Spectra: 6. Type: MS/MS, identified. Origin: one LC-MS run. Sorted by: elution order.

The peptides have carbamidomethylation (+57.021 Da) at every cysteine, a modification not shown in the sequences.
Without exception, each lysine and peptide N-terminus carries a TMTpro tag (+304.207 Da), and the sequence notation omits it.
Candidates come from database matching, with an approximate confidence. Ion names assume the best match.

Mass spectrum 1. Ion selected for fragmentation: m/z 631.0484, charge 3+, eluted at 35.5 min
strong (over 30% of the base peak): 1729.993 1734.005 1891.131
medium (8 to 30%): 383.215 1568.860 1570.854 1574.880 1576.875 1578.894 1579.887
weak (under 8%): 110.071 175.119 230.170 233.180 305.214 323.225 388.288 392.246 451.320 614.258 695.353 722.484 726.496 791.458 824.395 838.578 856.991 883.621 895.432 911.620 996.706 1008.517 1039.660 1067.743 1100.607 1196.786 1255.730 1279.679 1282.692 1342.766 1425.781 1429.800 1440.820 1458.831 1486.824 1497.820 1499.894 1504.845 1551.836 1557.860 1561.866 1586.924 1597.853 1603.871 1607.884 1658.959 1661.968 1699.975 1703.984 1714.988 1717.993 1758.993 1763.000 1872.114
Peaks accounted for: 451.320 = y1 +K; 883.621 = y2 +K; 996.706 = y3 +L; 1067.743 = y4 +A; 1196.786 = y5 +E; 1499.894 = y8 +SSE; 392.246 = b1 +S; 695.353 = b4 +SSE; 824.395 = b5 +E; 895.432 = b6 +A; 1008.517 = b7 +L; 1440.820 = b8 +K; 1891.131 = parent; 305.214 = whole tag
Possible sequences:
* SSSEEALKK	probable
Theoretical neutral mass: 1890.1244 Da; Error: -0.5 ppm; Source protein: Anamorsin (Ciapin1, Q5XID1); Position in protein: 19-27

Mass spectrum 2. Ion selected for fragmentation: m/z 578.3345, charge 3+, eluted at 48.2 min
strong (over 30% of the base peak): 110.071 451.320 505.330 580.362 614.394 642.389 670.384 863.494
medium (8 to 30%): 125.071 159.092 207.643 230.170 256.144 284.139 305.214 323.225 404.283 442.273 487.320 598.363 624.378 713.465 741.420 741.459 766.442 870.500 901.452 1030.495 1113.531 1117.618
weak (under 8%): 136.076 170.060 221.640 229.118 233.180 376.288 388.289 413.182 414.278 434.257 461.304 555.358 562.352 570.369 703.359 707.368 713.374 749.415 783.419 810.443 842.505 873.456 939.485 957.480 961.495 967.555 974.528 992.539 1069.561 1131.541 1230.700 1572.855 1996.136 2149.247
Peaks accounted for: 451.320 = y1 +K; 580.362 = y2 +E; 766.442 = y3 +W; 863.494 = y4 +P; 992.539 = y5 +E; 404.283 = b1 +V; 505.330 = b2 +T; 642.389 = b3 +H; 741.459 = b4 +V; 870.500 = b5 +E; 967.555 = b6 +P; 562.352 = y2-H2O; 749.415 = y3-NH3; 974.528 = y5-H2O; 487.320 = b2-H2O; 624.378 = b3-H2O; 376.288 = a1; 614.394 = a3; 713.465 = a4; 842.505 = a5; 229.118 = internal VE; 256.144 = internal PW-CO; 284.139 = internal PW; 413.182 = internal EPW; 110.071 = imm(H); 159.092 = imm(W); 305.214 = whole tag
Possible sequences:
* VTHVEPWEK	secure
Theoretical neutral mass: 1731.9805 Da; Error: +0.7 ppm; Source protein: Pre-mRNA-splicing factor 38B (Prpf38b, Q6AXY7); Position in protein: 93-101

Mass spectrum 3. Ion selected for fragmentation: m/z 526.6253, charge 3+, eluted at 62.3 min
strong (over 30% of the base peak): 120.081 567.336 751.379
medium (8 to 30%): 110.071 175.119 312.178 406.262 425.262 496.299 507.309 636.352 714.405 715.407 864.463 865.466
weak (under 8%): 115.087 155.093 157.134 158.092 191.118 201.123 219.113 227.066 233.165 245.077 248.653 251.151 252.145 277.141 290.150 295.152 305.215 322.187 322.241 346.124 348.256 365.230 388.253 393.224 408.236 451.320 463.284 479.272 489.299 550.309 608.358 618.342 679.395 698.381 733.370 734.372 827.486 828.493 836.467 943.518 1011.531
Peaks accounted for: 175.119 = y1 +R; 312.178 = y2 +H; 425.262 = y3 +I; 496.299 = y4 +A; 248.653 = y4++; 567.336 = y5 +A; 714.405 = y6 +F; 827.486 = y7 +L; 406.262 = b1 +T; 507.309 = b2 +T; 636.352 = b3 +E; 751.379 = b4 +D; 864.463 = b5 +L; 1011.531 = b6 +F; 158.092 = y1-NH3; 295.152 = y2-NH3; 408.236 = y3-NH3; 479.272 = y4-NH3; 550.309 = y5-NH3; 489.299 = b2-H2O; 618.342 = b3-H2O; 733.370 = b4-H2O; 608.358 = a3; 836.467 = a5; 191.118 = internal FA-CO; 219.113 = internal FA; 227.066 = internal ED-H2O; 245.077 = internal ED; 251.151 = internal IH; 290.150 = internal FAA; 322.187 = internal AIH; 346.124 = internal TED; 393.224 = internal AAIH; 110.071 = imm(H); 120.081 = imm(F); 305.215 = whole tag
Possible sequences:
* TTEDLFAAIHR	secure
Theoretical neutral mass: 1576.8534 Da; Error: +0.4 ppm; Source protein: NHS-like 1 (Nhsl1, A0A8I6ASC1); Position in protein: 1423-1433

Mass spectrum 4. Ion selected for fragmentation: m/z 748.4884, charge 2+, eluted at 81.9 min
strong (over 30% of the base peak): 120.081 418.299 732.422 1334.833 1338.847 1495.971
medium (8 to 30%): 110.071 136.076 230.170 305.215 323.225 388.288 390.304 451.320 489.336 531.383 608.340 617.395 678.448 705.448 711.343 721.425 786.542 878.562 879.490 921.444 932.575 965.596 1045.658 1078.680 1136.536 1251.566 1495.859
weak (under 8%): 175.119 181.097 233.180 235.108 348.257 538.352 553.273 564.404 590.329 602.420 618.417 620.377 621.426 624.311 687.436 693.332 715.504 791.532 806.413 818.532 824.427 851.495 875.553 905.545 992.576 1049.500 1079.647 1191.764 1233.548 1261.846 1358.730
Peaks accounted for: 451.320 = y1 +K; 564.404 = y2 +I; 621.426 = y3 +G; 678.448 = y4 +G; 791.532 = y5 +L; 878.562 = y6 +S; 965.596 = y7 +S; 1078.680 = y8 +L; 418.299 = b1 +L; 531.383 = b2 +L; 618.417 = b3 +S; 705.448 = b4 +S; 818.532 = b5 +L; 875.553 = b6 +G; 932.575 = b7 +G; 1045.658 = b8 +I; 687.436 = b4-H2O; 390.304 = a1; 1495.971 = parent; 305.215 = whole tag
Possible sequences:
* LLSSLGGIK	secure
Theoretical neutral mass: 1494.9631 Da; Error: -0.5 ppm; Source protein: Stalled ribosome sensor GCN1 (Gcn1, F1LRI5); Position in protein: 591-599

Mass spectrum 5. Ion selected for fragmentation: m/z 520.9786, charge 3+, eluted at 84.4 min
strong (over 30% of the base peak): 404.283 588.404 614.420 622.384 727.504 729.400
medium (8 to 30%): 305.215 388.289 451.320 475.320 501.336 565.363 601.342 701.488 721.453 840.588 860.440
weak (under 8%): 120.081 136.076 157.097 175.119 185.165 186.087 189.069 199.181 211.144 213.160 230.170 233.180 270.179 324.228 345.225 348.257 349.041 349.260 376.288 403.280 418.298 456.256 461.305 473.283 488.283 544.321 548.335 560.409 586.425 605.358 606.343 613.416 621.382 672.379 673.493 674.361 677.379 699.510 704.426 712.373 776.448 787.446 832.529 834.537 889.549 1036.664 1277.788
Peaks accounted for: 175.119 = y1 +R; 345.225 = y3 +GL; 473.283 = y4 +Q; 544.321 = y5 +A; 601.342 = y6 +G; 672.379 = y7 +A; 729.400 = y8 +G; 860.440 = y9 +M; 418.298 = b1 +L; 475.320 = b2 +G; 588.404 = b3 +L; 701.488 = b4 +L; 832.529 = b5 +M; 889.549 = b6 +G; 456.256 = y4-NH3; 712.373 = y8-NH3; 560.409 = a3; 673.493 = a4; 186.087 = internal GAG; 305.215 = whole tag
Possible sequences:
* LGLLMGAGAQGLR	secure
Theoretical neutral mass: 1559.9142 Da; Error: -0.2 ppm; Source protein: Anaphase-promoting complex subunit 2 (Anapc2, F7EWF8); Position in protein: 152-164

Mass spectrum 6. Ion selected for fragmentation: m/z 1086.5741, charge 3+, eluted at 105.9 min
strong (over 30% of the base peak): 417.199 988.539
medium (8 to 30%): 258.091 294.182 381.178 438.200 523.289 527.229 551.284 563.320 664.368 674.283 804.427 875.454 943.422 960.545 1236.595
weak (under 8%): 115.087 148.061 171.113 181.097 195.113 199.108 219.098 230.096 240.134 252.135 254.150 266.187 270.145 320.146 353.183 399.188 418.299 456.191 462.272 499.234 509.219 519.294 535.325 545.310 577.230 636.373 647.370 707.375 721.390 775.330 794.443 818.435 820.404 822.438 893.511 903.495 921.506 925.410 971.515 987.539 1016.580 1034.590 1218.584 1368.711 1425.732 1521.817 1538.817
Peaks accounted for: 148.061 = y1 +E; 219.098 = y2 +A; 320.146 = y3 +T; 417.199 = y4 +P; 577.230 = y5 +C; 674.283 = y6 +P; 775.330 = y7 +T; 943.422 = y9 +PA; 1236.595 = y12 +PPV; 418.299 = b1 +L; 647.370 = b3 +ND; 818.435 = b5 +NG; 875.454 = b6 +G; 988.539 = b7 +L; 1368.711 = b11; 1425.732 = b12 +G; 1538.817 = b13 +L; 399.188 = y4-H2O; 925.410 = y9-H2O; 1218.584 = y12-H2O; 971.515 = b7-NH3; 960.545 = a7; 171.113 = internal GL; 181.097 = internal TP-H2O; 195.113 = internal PP; 199.108 = internal TP; 230.096 = internal PC-CO; 252.135 = internal PPG; 258.091 = internal PC; 270.145 = internal PAT; 294.182 = internal PPV; 381.178 = internal PPGE; 438.200 = internal PPGEG; 456.191 = internal TPCP; 462.272 = internal PPVPA; 527.229 = internal PATPC; 551.284 = internal PPGEGL; 563.320 = internal PPVPAT
Possible sequences:
* LNDNGGLPPGEGLLGTVLPPVPATPCPTAE	secure
Theoretical neutral mass: 3256.6974 Da; Error: +0.9 ppm; Source protein: Neuronal-specific septin-3 (Septin3, Q9WU34); Position in protein: 329-358

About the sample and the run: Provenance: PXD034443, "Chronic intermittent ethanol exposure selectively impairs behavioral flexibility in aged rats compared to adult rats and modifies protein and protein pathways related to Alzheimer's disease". Organism of origin: Rattus norvegicus. Sample details: material: hippocampus; time: aged (70 weeks old at start); tmt mix: ethanol gavage and water gavage rats; fraction: 3. The protease here was trypsin. Recorded on Q Exactive HF.